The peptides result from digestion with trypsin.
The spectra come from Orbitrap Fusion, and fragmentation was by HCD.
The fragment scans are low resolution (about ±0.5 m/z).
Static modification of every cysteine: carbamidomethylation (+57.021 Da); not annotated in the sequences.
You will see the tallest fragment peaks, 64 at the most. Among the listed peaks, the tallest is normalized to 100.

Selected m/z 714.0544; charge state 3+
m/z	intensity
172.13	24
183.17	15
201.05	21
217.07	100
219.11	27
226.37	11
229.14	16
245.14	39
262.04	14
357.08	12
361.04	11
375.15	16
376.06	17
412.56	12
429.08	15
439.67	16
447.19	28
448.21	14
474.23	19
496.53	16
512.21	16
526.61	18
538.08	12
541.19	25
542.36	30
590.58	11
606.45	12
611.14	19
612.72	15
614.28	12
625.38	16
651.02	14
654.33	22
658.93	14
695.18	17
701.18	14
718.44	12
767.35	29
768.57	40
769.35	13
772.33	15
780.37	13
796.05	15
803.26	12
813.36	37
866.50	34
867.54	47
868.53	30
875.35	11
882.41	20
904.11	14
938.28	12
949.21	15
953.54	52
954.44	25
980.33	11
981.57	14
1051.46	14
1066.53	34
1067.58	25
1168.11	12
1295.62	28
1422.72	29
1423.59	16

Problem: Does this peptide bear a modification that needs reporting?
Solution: No, none.

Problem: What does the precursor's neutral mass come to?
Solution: Neutral mass: 2139.141 Da; formula: (m/z − 1.00728) × 3.

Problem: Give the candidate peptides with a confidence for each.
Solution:
  MIFNVIQDIIAEQLHIDK (confident)

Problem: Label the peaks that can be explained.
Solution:
* 217.07 = a2
* 245.14 = b2
* 262.04 = y2
* 375.15 = y3
* 512.21 = y4
* 538.08 = b9²⁺
* 590.58 = y10²⁺
* 625.38 = y5
* 718.44 = b6
* 768.57 = y13²⁺
* 882.41 = y7
* 953.54 = y8
* 954.44 = y8 isotope
* 1066.53 = y9
* 1067.58 = y9 isotope
* 1422.72 = y12
* 1423.59 = y12 isotope